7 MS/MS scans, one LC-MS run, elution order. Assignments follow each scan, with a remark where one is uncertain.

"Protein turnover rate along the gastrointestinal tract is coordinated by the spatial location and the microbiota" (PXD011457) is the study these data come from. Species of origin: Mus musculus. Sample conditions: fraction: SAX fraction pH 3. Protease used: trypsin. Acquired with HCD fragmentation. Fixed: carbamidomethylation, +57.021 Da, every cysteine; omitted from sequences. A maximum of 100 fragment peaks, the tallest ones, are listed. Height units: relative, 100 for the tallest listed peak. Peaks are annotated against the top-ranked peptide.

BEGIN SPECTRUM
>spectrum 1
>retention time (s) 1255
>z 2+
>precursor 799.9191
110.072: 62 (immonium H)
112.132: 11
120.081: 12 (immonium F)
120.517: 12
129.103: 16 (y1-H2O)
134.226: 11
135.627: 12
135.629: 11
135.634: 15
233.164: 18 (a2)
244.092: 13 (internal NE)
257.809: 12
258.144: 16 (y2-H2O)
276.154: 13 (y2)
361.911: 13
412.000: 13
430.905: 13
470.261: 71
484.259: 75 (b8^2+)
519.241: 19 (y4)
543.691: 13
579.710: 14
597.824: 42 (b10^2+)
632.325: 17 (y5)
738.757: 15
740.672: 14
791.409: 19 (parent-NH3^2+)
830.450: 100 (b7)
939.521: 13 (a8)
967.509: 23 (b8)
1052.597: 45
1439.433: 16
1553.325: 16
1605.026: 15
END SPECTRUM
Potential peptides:
1) FIRNIGEHINEEK (0.90)
PTMs: none
Precursor error: +1.5 ppm
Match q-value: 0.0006

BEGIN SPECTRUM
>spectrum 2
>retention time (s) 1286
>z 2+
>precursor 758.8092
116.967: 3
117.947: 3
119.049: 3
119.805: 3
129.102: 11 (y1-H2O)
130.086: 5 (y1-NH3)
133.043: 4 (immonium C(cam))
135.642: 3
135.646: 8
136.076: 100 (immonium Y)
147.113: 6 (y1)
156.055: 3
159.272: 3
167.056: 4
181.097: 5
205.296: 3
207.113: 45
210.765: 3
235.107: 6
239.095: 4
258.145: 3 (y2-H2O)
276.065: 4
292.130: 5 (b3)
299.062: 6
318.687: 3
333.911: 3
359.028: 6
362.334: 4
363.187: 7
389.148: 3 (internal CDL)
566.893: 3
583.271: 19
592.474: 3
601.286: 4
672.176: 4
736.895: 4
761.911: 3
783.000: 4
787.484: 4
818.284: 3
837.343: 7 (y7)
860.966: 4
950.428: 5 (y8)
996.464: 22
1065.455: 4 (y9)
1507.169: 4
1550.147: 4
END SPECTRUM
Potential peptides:
1) GAYCDLSSEEEEK (0.90)
PTMs: only the fixed ones
Precursor error: +0.2 ppm
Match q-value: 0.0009

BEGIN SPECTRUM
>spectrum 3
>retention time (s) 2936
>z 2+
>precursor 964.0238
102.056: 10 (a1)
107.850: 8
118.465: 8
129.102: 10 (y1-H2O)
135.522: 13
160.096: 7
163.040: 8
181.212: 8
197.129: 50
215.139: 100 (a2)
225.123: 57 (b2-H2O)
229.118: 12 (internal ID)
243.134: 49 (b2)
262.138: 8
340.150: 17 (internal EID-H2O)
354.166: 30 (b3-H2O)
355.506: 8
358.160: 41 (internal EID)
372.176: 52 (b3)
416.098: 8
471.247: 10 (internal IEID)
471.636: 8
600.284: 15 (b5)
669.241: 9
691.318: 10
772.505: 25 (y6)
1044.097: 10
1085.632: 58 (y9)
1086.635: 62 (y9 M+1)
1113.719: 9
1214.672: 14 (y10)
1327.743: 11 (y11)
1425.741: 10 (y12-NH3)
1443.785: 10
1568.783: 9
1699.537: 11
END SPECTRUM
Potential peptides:
1) EIEIDIEPTDKVERIK (0.90)
PTMs: none
Precursor error: +1.1 ppm
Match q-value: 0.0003

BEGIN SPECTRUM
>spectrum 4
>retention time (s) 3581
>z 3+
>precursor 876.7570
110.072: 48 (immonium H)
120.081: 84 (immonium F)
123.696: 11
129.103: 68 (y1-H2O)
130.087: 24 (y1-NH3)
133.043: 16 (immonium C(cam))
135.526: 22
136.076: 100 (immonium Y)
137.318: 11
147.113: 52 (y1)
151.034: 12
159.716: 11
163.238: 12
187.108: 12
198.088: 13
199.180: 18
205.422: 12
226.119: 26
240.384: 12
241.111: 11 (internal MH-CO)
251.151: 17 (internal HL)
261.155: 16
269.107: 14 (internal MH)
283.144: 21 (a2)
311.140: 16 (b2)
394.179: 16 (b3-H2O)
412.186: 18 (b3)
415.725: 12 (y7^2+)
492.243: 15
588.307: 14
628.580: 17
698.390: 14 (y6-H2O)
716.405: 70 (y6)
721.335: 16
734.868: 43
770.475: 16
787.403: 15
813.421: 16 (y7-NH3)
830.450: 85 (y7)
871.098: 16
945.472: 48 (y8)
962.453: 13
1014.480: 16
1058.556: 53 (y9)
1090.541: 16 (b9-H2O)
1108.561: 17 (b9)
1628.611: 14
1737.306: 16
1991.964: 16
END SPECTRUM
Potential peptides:
1) FYTMHLTTLCNTSLDNPTQRSK (0.90)
PTMs: only the fixed ones
Precursor error: +0.7 ppm
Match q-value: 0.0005

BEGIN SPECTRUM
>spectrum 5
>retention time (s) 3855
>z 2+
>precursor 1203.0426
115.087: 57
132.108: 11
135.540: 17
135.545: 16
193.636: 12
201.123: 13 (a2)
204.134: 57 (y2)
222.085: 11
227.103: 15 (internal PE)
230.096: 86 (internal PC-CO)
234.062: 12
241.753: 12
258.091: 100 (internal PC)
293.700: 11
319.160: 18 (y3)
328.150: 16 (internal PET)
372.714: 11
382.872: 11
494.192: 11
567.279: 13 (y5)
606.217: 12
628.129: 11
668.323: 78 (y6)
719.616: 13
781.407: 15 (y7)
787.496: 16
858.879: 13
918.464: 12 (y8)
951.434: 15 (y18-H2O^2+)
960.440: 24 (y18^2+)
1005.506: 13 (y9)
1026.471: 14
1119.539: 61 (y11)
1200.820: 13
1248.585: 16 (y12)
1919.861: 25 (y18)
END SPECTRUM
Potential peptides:
1) DLPCPETCALEGGSHITTFDGK (0.90)
PTMs: only the fixed ones
Precursor error: +1.3 ppm
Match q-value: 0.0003

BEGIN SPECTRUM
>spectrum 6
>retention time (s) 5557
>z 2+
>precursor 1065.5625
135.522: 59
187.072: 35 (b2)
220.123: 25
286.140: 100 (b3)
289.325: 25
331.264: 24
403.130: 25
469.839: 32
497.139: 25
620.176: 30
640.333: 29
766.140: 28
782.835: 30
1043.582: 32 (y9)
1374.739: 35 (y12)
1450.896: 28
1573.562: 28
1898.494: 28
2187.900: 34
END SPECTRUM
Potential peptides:
1) GEVAGQTLSLMEQLRGEALK (0.60)
2) other (0.40)

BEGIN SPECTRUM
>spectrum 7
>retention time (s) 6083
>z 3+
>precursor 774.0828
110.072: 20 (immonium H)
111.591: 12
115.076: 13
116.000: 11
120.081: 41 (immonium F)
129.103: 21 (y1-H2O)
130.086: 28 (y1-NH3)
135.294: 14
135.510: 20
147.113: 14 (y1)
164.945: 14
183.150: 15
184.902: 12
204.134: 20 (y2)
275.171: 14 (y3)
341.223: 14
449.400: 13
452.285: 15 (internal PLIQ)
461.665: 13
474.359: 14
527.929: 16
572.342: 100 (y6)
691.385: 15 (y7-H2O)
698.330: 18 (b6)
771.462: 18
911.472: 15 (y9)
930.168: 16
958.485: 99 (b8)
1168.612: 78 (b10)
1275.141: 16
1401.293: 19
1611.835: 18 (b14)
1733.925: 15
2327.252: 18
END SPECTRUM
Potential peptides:
1) (-17.03)-QMLGERLFPLIQAMHPSLAGK (0.90)
PTMs: cyclisation to pyroglutamate on the N-terminus
Precursor error: +1.5 ppm
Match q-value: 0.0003